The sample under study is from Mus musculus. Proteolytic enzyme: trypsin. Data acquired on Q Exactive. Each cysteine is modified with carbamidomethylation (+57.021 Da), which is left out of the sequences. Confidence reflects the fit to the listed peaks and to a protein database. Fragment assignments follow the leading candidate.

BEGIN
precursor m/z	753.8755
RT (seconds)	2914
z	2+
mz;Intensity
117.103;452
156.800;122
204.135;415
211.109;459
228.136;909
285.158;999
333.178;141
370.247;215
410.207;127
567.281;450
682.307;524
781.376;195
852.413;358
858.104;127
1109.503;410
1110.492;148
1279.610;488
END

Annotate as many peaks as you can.
204.135 [y2], 211.109 [b2-NH3], 228.136 [b2], 285.158 [b3], 333.178 [y3], 567.281 [y5], 682.307 [y6], 781.376 [y7], 852.413 [y8], 1279.610 [y12]

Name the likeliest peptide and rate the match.
VQGLEQAVDSFEGK - very high